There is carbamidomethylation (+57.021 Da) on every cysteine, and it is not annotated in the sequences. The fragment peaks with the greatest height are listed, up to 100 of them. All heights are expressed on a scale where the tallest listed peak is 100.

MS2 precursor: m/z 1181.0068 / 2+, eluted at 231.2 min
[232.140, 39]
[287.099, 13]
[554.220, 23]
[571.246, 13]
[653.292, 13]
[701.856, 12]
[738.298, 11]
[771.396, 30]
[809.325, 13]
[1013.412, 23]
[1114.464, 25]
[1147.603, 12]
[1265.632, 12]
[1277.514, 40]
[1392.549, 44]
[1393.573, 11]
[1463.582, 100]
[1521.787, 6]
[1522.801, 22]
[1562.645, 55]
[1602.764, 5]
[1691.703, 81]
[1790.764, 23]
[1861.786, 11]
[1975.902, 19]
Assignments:
  232.140 y2 +GR
  738.298 y6
  809.325 y7 +A
  1013.412 y9 +GF
  1114.464 y10 +T
  1277.514 y11 +Y
  1392.549 y12 +D
  1463.582 y13 +A
  1562.645 y14 +V
  1691.703 y15 +E
  1790.764 y16 +V
  1861.786 y17 +A
  287.099 b3 +DNG
  571.246 b6 +VNA
  554.220 b6-17
  653.292 b7-17
Suggested sequence: DNGVNAVEVADYTGFAEMMDGR (99%)
Matched intensity: 80%
Cleavages seen: 13 of 21
From protein: Bifunctional purine biosynthesis protein PurH (purH, Q88DK3)
Position in protein: 49-70
Protein's organism: Pseudomonas putida
Measured neutral mass: 2359.999 Da
Order taken from the database: D1-G3, V4-N5, G14-F15, E17-D20, G21-R22

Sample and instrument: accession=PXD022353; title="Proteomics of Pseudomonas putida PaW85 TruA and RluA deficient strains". Sampled organism(s): Pseudomonas putida KT2440. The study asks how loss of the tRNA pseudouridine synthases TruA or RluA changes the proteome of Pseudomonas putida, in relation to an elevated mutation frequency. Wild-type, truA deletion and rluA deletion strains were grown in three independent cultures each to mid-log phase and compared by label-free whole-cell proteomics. The sample: strain: PaW85 (KT2440 isogenic); material: whole cells; genotype: wild type; medium: M9 glucose + casamino acids; time: mid-log phase. Protease: trypsin. Spectra from LTQ Orbitrap XL.